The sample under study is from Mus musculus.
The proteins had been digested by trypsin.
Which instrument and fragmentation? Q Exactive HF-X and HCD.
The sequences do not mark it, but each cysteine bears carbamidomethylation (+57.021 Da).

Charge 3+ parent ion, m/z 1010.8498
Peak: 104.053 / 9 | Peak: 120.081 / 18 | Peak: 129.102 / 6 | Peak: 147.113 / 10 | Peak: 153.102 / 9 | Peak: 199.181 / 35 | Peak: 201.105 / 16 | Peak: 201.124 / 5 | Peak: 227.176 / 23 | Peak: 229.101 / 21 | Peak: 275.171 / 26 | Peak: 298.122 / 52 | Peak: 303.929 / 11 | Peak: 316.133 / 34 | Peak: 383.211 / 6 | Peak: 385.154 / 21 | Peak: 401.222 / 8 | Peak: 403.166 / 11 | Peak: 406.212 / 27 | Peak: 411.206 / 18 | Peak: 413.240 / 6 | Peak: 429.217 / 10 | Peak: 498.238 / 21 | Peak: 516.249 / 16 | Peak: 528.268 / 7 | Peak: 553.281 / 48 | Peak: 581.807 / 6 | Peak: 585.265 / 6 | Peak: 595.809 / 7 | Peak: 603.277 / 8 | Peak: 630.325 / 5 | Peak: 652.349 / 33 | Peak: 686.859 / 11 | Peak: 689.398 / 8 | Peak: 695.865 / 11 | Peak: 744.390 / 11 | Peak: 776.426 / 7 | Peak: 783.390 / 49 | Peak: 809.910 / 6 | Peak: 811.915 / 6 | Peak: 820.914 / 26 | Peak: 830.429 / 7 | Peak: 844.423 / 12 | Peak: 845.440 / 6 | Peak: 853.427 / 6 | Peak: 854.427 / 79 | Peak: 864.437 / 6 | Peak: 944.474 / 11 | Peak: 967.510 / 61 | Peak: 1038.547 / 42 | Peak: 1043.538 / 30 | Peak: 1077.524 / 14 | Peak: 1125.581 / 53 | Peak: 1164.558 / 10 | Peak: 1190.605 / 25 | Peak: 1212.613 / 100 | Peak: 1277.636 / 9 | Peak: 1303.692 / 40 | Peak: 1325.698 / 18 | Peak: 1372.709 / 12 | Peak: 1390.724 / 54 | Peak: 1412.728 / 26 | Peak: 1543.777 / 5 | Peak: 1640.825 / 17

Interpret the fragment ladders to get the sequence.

Precursor (3+) at m/z 1010.8498: neutral mass 3029.528 Da.

Start at 19.018 (water plus a proton) and follow the y series from the C-terminus:
y1 147.113: +128.095 = K
y? 275.171: +128.058 = a gap, perhaps Q, or A + G
y? 406.212: +131.041 = M
y? 553.281: +147.069 = F
y? 652.349: +99.068 = V
y? 783.390: +131.041 = M
y? 854.427: +71.037 = A
y? 967.510: +113.083 = L/I
y? 1038.547: +71.037 = A
y? 1125.581: +87.034 = S
y? 1212.613: +87.032 = S
y? 1325.698: +113.085 = L/I
y? 1412.728: +87.030 = S
y? 1543.777: +131.049 = M
y? 1640.825: +97.048 = P
The last y ion falls 1389.71 short of MH+, which corresponds to a gap (residues unknown)

b ladder from the N-terminus, baseline proton = 1.007:
b2 227.176: +226.169 = perhaps L/I + L/I
b? 413.240: +186.064 = a gap, perhaps W, or A + D, or E + G
b? 528.268: +115.028 = D
b? 830.429: +302.161 = a gap (residues unknown)
b? 944.474: +114.045 = N
b? 1043.538: +99.064 = V
b? 1190.605: +147.067 = F
b? 1303.692: +113.087 = L/I
b? 1390.724: +87.032 = S

Reading, N- to C-terminus: [226.169 Da][186.064 Da]D[302.161 Da]NVFLSPMSLSSALAMVFM[128.058 Da]K (unresolved stretches are given as masses). L = Leu or Ile.

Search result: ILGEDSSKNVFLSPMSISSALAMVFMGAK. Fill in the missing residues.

- IL: calculated 226.168, observed 226.169
- GE: calculated 186.064, observed 186.064
- SSK: calculated 302.159, observed 302.161
- GA: calculated 128.059, observed 128.058
Total: 3029.528 Da calculated, 3029.528 Da from the precursor.

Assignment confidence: 99%
Assigned peaks: 104.05 is imm(M) | 120.08 is imm(F) | 129.10 is y1-H2O | 147.11 is y1 | 199.18 is a2 | 201.11 is PM-CO internal | 201.12 is y2-NH3 | 227.18 is b2 | 229.10 is PM internal | 275.17 is y3 | 298.12 is SPM-H2O internal | 316.13 is SPM internal | 403.17 is SPMS internal | 406.21 is y4 | 413.24 is b4 | 429.22 is LSPM internal | 516.25 is PMSIS internal | 528.27 is b5 | 553.28 is y5 | 595.81 is b11^2 | 603.28 is PMSISS internal | 652.35 is y6 | 686.86 is b13-H2O^2 | 695.87 is b13^2 | 744.39 is b14^2 | 783.39 is y7 | 809.91 is b15^2 | 811.92 is y16-H2O^2 | 820.91 is y16^2 | 830.43 is b8 | 844.42 is b16-H2O^2 | 853.43 is b16^2 | 854.43 is y8 | 864.44 is y17^2 | 944.47 is b9 | 967.51 is y9 | 1038.55 is y10 | 1043.54 is b10 | 1125.58 is y11 | 1190.61 is b11 | 1212.61 is y12 | 1303.69 is b12 | 1325.70 is y13 | 1372.71 is b13-H2O | 1390.72 is b13 | 1412.73 is y14 | 1543.78 is y15 | 1640.83 is y16